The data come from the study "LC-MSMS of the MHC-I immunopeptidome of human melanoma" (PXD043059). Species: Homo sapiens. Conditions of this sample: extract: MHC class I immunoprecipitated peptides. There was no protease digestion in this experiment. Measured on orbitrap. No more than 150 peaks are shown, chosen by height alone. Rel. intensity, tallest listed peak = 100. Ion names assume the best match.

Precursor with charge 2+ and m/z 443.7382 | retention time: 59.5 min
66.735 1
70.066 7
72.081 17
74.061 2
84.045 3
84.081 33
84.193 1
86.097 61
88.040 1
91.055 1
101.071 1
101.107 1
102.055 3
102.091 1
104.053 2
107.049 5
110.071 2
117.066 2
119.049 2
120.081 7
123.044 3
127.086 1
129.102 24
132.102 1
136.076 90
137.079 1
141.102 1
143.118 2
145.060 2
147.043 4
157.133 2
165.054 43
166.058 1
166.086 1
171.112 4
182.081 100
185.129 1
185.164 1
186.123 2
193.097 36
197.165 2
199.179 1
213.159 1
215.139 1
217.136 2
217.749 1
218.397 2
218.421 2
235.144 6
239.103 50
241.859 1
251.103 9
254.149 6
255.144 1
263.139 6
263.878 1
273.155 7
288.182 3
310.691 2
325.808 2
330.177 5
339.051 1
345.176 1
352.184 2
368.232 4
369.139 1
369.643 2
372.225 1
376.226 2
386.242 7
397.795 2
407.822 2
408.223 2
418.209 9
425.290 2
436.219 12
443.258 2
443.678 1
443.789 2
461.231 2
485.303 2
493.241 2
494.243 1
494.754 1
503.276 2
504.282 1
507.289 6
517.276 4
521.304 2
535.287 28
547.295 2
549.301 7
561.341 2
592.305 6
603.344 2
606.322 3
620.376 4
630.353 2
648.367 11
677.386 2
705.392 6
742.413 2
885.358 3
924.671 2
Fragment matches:
y1	182.08
y2	239.10
y3	352.18
y6	742.41
b2	145.06
b3	273.16
b4	436.22
b5	535.29
b6	648.37
b7	705.39
b3-H2O	255.14
b4-H2O	418.21
b5-H2O	517.28
a2	117.07
a4	408.22
a5	507.29
a6	620.38
internal LG-CO	143.12
internal LG	171.11
internal VL-CO	185.16
internal GK	186.12
internal VL	213.16
internal YV-CO	235.14
internal YV	263.14
internal YVL	376.23
imm. V	72.08
imm. K-NH3	84.08
imm. L/I	86.10
imm. K	101.11
imm. Y	136.08
imm. Y isotope	137.08
Possible identities:
#1 SGKYVLGY (near certain, 99%)
Formula: C42H63N9O12
Monoisotopic mass: 885.4596 Da
Error: +2.5 ppm
Bonds covered: 6 of 7
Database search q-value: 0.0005
Observed mass: 885.462 Da
Order not shown by the fragments: S1-G2